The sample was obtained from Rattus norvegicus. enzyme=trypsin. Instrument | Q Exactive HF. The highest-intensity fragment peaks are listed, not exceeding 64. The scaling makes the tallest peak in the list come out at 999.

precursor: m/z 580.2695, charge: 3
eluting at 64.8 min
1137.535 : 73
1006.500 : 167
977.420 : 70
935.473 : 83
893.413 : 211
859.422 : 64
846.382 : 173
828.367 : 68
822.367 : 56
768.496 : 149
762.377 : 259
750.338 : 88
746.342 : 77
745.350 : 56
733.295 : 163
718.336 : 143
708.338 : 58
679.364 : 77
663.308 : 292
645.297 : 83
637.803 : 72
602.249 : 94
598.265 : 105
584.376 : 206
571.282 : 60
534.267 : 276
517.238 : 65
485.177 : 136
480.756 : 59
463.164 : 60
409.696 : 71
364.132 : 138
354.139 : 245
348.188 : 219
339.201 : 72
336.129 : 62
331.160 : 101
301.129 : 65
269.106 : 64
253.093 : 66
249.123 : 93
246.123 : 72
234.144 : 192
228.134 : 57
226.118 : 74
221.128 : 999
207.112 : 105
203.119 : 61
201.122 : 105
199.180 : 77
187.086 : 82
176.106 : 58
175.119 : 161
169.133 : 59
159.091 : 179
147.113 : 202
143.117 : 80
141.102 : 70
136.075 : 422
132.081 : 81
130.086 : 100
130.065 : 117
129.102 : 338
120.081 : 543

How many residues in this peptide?
14 residues in total.

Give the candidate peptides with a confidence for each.
TFTDHMLMVEWNSK
Chance of being right: 99%
Competing matches: nothing close

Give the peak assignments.
147.113: y1
234.144: y2
348.188: y3
534.267: y4
663.308: y5
762.377: y6
893.413: y7
1006.500: y8
1137.535: y9
637.803: y10++
249.123: b2
602.249: b5
733.295: b6
846.382: b7
977.420: b8
129.102: y1-H2O
130.086: y1-NH3
331.160: y3-NH3
517.238: y4-NH3
645.297: y5-H2O
745.350: y6-NH3
828.367: b7-H2O
221.128: a2
253.093: int. DH
269.106: int. HM
301.129: int. WN
336.129: int. TDH-H2O
354.139: int. TDH
485.177: int. TDHM
120.081: F immonium
159.091: W immonium